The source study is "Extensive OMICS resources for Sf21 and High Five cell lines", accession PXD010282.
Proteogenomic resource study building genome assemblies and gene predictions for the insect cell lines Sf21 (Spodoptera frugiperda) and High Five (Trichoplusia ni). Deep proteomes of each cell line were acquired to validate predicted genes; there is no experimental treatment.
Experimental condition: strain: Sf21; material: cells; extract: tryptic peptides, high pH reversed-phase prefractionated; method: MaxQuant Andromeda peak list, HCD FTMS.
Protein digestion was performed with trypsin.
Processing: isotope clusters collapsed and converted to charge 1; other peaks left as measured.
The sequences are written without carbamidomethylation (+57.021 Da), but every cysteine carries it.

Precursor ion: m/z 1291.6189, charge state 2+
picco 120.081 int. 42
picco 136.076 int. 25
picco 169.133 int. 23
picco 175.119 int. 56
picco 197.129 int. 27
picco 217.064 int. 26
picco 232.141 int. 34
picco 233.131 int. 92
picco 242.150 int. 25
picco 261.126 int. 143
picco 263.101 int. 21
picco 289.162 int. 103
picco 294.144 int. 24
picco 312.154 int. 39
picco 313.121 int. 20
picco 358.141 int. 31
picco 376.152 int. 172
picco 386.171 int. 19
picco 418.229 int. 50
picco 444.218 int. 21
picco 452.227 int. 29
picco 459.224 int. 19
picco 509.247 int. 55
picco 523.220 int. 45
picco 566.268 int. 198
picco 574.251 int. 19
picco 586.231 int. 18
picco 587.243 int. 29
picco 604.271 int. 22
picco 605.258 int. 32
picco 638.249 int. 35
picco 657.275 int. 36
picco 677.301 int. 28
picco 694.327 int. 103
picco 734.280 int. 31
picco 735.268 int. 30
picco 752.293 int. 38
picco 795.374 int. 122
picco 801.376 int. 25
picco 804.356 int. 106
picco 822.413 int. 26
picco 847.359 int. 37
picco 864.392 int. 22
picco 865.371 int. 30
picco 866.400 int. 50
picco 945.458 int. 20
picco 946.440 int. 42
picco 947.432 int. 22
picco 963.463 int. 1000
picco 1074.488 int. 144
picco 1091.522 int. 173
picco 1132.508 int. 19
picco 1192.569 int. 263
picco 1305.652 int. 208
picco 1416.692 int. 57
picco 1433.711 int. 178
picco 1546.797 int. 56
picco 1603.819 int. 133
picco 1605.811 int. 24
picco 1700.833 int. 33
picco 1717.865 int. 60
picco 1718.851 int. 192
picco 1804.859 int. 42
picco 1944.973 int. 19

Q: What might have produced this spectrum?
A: M[+15.9949]LDFN[+0.9840]NINGLQLTQPATQGGYGGR - 95%

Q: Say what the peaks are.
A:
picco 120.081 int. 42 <imm. F>
picco 136.076 int. 25 <imm. Y>
picco 169.133 int. 23 <?>
picco 175.119 int. 56 <y1>
picco 197.129 int. 27 <b2-CH4SO>
picco 217.064 int. 26 <?>
picco 232.141 int. 34 <y2>
picco 233.131 int. 92 <a2>
picco 242.150 int. 25 <internal LQ>
picco 261.126 int. 143 <b2>
picco 263.101 int. 21 <internal DF>
picco 289.162 int. 103 <y3>
picco 294.144 int. 24 <?>
picco 312.154 int. 39 <b3-CH4SO>
picco 313.121 int. 20 <?>
picco 358.141 int. 31 <b3-H2O>
picco 376.152 int. 172 <b3>
picco 386.171 int. 19 <?>
picco 418.229 int. 50 <?>
picco 444.218 int. 21 <?>
picco 452.227 int. 29 <y4>
picco 459.224 int. 19 <b4-CH4SO>
picco 509.247 int. 55 <y5>
picco 523.220 int. 45 <b4>
picco 566.268 int. 198 <y6>
picco 574.251 int. 19 <b5-CH4SO>
picco 586.231 int. 18 <?>
picco 587.243 int. 29 <?>
picco 604.271 int. 22 <?>
picco 605.258 int. 32 <?>
picco 638.249 int. 35 <b5>
picco 657.275 int. 36 <?>
picco 677.301 int. 28 <y7-NH3>
picco 694.327 int. 103 <y7>
picco 734.280 int. 31 <b6-H2O>
picco 735.268 int. 30 <b6-NH3>
picco 752.293 int. 38 <b6>
picco 795.374 int. 122 <y8>
picco 801.376 int. 25 <b7-CH4SO>
picco 804.356 int. 106 <?>
picco 822.413 int. 26 <?>
picco 847.359 int. 37 <b7-H2O>
picco 864.392 int. 22 <?>
picco 865.371 int. 30 <b7>
picco 866.400 int. 50 <?>
picco 945.458 int. 20 <y10-H2O>
picco 946.440 int. 42 <y10-NH3>
picco 947.432 int. 22 <?>
picco 963.463 int. 1000 <y10>
picco 1074.488 int. 144 <y11-NH3>
picco 1091.522 int. 173 <y11>
picco 1132.508 int. 19 <?>
picco 1192.569 int. 263 <y12>
picco 1305.652 int. 208 <y13>
picco 1416.692 int. 57 <y14-NH3>
picco 1433.711 int. 178 <y14>
picco 1546.797 int. 56 <y15>
picco 1603.819 int. 133 <y16>
picco 1605.811 int. 24 <?>
picco 1700.833 int. 33 <y17-NH3>
picco 1717.865 int. 60 <y17>
picco 1718.851 int. 192 <?>
picco 1804.859 int. 42 <?>
picco 1944.973 int. 19 <y19>

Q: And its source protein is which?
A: Small ribosomal subunit protein eS17 (RpS17, Q962R2, Spodoptera frugiperda), residues 108 to 131; it is shared, with other genes numbering 1.

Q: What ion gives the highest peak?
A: Assignment for m/z 963.463: y10, i.e. the last 10 residues (PATQGGYGGR), charge 1+.

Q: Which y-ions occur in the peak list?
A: y1, y2, y3, y4, y5, y6, y7, y8, y10, y11, y12, y13, y14, y15, y16, y17 and y19.

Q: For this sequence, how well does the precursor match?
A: The error is +0.1 ppm, given a calculated m/z of 1291.6188.